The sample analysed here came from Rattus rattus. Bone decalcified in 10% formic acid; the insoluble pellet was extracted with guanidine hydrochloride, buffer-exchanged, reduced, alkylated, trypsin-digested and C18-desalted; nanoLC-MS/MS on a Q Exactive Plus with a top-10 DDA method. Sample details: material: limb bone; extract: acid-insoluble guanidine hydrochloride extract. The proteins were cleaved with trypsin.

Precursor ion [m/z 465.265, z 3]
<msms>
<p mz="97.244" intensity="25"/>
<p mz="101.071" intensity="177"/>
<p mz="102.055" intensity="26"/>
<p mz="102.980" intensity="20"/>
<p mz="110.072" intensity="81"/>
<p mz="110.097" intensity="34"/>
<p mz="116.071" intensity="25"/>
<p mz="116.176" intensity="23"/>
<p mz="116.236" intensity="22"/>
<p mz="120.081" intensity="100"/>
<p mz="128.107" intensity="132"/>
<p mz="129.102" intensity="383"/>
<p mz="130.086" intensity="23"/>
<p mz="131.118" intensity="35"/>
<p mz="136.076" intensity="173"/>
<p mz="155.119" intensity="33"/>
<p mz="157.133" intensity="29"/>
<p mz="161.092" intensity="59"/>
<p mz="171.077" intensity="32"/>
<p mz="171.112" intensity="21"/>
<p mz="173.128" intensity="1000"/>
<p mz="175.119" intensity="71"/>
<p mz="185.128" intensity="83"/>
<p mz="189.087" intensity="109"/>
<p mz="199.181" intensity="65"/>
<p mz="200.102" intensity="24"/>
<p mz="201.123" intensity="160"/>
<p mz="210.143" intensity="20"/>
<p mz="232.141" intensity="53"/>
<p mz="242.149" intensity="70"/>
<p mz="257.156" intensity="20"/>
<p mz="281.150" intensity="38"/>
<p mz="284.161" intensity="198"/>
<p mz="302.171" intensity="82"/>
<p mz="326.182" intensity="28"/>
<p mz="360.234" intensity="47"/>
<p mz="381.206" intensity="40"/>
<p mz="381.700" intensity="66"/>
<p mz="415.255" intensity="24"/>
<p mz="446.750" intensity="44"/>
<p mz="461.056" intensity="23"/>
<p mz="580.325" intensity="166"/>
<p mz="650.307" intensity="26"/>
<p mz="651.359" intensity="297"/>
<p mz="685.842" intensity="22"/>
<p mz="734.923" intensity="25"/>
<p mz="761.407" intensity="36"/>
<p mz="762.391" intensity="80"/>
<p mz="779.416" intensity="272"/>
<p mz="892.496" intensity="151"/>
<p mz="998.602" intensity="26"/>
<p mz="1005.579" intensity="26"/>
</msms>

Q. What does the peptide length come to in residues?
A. A total of 13 residues.

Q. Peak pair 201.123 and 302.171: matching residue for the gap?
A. The separation is 101.048, consistent with threonine (T) at residue mass 101.048.

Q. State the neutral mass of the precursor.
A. Neutral mass: 1392.773 Da; formula: (m/z − 1.00728) × 3.

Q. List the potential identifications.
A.
#1 TVTSLLQAGYKGR (confident, 99%)

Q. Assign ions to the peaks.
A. 101.071 = imm(Q) | 136.076 = imm(Y) | 161.092 = int(TS-28) | 171.077 = int(TS-18) | 173.128 = a2 | 175.119 = y1 | 189.087 = int(TS) | 200.102 = int(QA) | 201.123 = b2 | 232.141 = y2 | 242.149 = int(LQ) | 284.161 = b3-18 | 302.171 = b3 | 326.182 = y6^2+ | 360.234 = y3 | 381.700 = y7-17^2+ | 415.255 = int(TSLL) | 446.750 = y8^2+ | 580.325 = y5 | 651.359 = y6 | 762.391 = y7-17 | 779.416 = y7 | 892.496 = y8 | 1005.579 = y9

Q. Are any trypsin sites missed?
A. No cut occurred after K11, so the count is 1.

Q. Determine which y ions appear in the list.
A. y1, y2, y3, y5, y6, y7, y8 and y9.

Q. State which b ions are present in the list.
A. b2 and b3.